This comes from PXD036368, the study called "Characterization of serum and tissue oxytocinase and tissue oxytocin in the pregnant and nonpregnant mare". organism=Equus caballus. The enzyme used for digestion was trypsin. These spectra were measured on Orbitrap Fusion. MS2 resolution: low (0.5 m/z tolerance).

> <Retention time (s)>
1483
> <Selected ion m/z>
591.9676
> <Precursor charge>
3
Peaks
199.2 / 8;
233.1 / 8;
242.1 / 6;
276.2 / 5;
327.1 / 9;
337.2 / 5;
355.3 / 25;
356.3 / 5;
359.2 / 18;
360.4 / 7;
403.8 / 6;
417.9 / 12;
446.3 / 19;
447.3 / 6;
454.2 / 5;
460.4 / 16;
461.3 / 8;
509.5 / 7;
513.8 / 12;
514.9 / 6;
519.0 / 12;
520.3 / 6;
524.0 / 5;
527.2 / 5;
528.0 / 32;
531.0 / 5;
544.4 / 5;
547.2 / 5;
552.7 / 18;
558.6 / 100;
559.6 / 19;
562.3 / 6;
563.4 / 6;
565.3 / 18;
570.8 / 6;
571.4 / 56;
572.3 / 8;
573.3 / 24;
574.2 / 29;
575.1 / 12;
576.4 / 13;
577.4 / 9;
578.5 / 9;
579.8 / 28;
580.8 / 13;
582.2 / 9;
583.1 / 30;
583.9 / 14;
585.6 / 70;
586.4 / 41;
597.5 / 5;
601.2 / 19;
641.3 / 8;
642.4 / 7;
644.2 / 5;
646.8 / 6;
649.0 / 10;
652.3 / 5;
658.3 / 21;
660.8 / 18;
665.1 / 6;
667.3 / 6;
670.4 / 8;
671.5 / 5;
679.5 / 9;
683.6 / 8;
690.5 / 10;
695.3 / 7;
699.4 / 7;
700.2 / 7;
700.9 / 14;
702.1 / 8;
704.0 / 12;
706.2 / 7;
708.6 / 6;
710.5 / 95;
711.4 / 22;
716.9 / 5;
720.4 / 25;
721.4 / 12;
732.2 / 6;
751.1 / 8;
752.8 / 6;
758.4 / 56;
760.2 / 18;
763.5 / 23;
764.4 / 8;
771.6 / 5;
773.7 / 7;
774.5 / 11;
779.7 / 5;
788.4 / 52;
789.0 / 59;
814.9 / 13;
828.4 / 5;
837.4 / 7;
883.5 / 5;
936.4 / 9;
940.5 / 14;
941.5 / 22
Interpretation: TPGVVENHGYFLTPSR (secure, 99%)
Monoisotopic mass: 1772.8846 Da | Intensity explained: 36% | Backbone bonds with an ion: 11 of 15 | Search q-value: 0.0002
Fragment annotation:
558.6 y15^3
710.5 y12^2
788.4 y14^2
528.0 b10^2
720.4 y6
355.3 b4
573.3 y5
446.3 b9^2
601.2 b11^2
565.3 b6-H2O
660.8 y11^2
760.2 y13^2
359.2 y3
460.4 y4
940.5 y8
721.4 y6 isotope
417.9 b8^2
199.2 b2
454.2 b5
883.5 y7
337.2 b4-H2O
356.3 b4 isotope